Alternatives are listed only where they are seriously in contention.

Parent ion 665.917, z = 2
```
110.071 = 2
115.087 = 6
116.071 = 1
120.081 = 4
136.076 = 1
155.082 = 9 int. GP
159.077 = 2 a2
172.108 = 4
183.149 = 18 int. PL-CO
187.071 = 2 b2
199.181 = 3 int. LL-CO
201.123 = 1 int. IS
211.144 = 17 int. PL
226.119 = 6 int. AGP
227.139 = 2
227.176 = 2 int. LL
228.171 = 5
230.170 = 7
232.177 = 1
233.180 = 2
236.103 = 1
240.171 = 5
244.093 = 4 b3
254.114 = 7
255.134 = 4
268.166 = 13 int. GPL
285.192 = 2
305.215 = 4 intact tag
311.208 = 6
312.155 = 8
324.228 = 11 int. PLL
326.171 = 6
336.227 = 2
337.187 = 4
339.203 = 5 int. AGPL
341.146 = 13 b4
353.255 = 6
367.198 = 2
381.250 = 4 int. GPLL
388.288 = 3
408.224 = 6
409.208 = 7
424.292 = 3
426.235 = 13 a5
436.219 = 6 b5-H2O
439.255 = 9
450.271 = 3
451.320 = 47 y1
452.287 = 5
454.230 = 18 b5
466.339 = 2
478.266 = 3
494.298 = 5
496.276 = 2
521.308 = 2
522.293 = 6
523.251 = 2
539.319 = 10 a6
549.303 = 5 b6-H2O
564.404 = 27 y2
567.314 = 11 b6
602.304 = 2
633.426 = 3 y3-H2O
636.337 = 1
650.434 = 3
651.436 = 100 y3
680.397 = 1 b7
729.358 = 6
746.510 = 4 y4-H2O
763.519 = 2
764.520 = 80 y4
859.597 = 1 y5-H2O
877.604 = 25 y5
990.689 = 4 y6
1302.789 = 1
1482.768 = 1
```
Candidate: DAGPLLISLK[+304.2071]
Probability correct: 99%
Explained intensity: 74% | Bonds covered: 8 of 9 | From protein: Coronin-1A (Coro1a, Q91ZN1) | Residues: 384-393 | Taxon: Rattus norvegicus

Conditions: Sample species: Rattus norvegicus. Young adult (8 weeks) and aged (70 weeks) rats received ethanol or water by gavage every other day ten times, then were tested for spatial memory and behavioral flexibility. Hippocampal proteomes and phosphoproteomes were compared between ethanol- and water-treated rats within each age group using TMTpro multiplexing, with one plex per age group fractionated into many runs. Peptides were produced with trypsin as the protease. The experiment used Q Exactive HF as its mass spectrometer.